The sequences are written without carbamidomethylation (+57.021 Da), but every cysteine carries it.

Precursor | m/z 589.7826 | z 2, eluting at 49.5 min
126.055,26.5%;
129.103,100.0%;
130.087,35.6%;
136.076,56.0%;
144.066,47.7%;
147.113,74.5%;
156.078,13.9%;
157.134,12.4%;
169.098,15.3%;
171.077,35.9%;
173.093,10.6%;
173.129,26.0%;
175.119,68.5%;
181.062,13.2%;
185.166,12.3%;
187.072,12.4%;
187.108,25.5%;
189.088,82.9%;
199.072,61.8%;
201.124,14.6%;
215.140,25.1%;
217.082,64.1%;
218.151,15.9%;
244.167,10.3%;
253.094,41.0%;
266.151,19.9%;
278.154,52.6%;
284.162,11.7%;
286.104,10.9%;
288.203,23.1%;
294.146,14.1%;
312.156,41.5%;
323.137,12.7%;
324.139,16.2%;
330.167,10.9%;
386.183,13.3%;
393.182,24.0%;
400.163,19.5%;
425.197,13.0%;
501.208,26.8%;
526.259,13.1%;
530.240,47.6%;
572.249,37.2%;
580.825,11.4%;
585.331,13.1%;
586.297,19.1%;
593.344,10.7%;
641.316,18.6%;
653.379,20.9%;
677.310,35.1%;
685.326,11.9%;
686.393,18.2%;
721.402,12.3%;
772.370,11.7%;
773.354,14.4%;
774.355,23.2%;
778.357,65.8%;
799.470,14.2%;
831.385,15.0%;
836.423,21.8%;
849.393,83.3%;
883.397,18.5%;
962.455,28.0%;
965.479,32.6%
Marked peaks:
y1-H2O	129.10
y1-NH3	130.09
y1	147.11
internal AT	173.09
internal SL-CO	173.13
a2	189.09
b2-H2O	199.07
internal SL	201.12
b2	217.08
internal HD	253.09
y2	278.15
b3-H2O	312.16
b3	330.17
internal TFH	386.18
y3	393.18
internal FHD	400.16
y7^2+	425.20
internal TFHD	501.21
y4	530.24
y5	677.31
y6	778.36
y7-H2O	831.39
y7	849.39
b8-H2O	883.40
Putative IDs:
* ESLATFHDMK | 99%
Formula: C51H79N13O17S
Calculated mass: 1177.5438 Da
Matched intensity: 54%
Bonds covered: 8 of 9
Source protein: FYVE-type domain-containing protein (A0A8R2LUL6)

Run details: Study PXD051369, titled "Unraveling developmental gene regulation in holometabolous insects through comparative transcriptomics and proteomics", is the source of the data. The biological material was derived from Bombyx mori. Experimental condition: material: whole animal; time: pupa, day 3 post-pupation; stage: pupa. The protease here was trypsin. Spectra were recorded on Orbitrap Exploris 480 using HCD fragmentation.